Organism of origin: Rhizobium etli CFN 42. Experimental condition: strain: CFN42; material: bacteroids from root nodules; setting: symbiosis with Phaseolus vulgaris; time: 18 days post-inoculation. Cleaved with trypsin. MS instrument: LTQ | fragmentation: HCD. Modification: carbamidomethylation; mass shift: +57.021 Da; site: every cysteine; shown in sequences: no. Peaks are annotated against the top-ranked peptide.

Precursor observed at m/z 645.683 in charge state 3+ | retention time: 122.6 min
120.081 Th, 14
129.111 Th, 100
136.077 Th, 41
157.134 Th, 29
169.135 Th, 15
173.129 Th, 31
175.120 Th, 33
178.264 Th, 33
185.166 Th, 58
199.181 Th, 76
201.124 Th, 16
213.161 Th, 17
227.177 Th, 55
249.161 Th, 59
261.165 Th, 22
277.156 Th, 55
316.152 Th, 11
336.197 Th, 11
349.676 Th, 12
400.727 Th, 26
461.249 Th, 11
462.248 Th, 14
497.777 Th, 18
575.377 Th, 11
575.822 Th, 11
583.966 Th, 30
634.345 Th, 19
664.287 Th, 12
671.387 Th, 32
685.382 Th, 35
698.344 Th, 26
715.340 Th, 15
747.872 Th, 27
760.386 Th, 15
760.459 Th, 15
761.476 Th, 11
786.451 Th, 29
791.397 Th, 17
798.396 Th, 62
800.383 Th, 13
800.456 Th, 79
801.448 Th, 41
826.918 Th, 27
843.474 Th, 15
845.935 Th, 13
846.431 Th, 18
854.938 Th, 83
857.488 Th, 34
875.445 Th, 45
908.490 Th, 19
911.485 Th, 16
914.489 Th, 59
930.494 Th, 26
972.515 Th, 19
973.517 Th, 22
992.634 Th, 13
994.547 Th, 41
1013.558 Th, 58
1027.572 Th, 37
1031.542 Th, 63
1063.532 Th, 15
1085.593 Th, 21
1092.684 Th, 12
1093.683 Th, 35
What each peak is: 175.120 [y1] | 786.451 [y8] | 857.488 [y9] | 994.547 [y10] | 497.777 [y10^2] | 575.822 [y12^2] | 747.872 [y15^2] | 798.396 [y16^2] | 854.938 [y17^2] | 911.485 [y18^2] | 227.177 [b2] | 845.935 [y17-H2O^2] | 846.431 [y17-NH3^2] | 199.181 [a2]
Sequence: ILLTNDDGVHAGGLAALER
Confidence: secure
Modifications: none
Backbone bonds with an ion: 9 of 18
Protein: 5'-nucleotidase SurE (surE, Q2K966)
Species: Rhizobium etli
Neutral mass: 1934.027 Da
Probable co-eluting peptide: ALPAGDWHIETAPLTANR, charge 3, m/z 645.00; its peaks: 461.249 [y4] | 671.387 [y6] | 843.474 [y8] | 972.515 [y9]